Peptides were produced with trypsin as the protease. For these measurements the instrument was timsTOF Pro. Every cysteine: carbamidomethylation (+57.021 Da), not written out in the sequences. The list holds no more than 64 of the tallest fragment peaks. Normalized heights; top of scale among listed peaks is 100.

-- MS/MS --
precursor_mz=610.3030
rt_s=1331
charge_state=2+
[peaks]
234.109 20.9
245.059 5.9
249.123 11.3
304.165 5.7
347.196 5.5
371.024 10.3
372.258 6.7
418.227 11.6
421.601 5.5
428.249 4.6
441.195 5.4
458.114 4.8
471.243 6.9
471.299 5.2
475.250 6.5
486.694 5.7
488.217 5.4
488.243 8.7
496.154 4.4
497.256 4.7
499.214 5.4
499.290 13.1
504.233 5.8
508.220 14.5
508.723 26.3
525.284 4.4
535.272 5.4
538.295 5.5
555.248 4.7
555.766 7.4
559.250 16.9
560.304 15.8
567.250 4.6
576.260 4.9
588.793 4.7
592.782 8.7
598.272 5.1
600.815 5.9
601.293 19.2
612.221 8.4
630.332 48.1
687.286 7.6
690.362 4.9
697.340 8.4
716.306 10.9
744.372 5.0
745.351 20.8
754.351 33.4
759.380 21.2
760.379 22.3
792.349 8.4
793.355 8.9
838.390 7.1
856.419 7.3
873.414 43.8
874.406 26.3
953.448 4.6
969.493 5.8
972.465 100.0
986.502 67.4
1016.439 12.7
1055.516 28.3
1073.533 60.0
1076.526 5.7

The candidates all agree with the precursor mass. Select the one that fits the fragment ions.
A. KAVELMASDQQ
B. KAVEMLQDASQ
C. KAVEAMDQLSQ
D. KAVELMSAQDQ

C. b and y ions matched in the spectrum: 3 for A, 5 for B, 11 for C and 3 for D.

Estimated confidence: confident
Ions assigned: 234.11 (y2), 347.20 (y3), 475.25 (y4), 792.35 (y7), 428.25 (b4), 499.29 (b5), 630.33 (b6), 745.35 (b7), 873.41 (b8), 986.50 (b9), 1073.53 (b10), 1055.52 (b10-H2O), 601.29 (precursor-H2O(2+)), 488.22 (internal-MDQL)